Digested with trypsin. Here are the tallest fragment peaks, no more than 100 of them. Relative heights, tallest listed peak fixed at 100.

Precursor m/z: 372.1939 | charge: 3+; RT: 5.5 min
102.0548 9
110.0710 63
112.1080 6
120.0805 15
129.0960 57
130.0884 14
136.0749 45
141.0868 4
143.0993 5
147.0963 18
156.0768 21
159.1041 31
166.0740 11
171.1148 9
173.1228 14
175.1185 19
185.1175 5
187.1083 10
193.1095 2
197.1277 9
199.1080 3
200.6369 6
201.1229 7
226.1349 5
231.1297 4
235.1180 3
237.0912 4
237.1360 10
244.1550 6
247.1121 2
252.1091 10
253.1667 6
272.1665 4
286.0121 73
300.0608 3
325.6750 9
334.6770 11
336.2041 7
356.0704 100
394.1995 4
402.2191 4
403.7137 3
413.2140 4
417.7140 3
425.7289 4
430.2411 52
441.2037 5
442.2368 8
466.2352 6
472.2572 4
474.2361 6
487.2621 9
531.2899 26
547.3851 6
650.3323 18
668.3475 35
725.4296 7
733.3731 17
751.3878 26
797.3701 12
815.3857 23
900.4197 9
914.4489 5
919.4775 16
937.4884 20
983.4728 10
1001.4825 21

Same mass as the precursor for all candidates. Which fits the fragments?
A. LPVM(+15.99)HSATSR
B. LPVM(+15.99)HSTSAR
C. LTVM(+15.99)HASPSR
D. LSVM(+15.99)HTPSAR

D

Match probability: 0.99
Peak identities: 175.1185 y1+ | 430.2411 y4+ | 531.2899 y5+ | 668.3475 y6+ | 334.6770 y6++ | 815.3857 y7+ | 914.4489 y8+ | 1001.4825 y9+ | 201.1229 b2+ | 413.2140 y4-NH3+ | 650.3323 y6-H2O+ | 325.6750 y6-H2O++ | 751.3878 y7-CH4SO+ | 797.3701 y7-H2O+ | 937.4884 y9-CH4SO+ | 983.4728 y9-H2O+ | 110.0710 Imm-H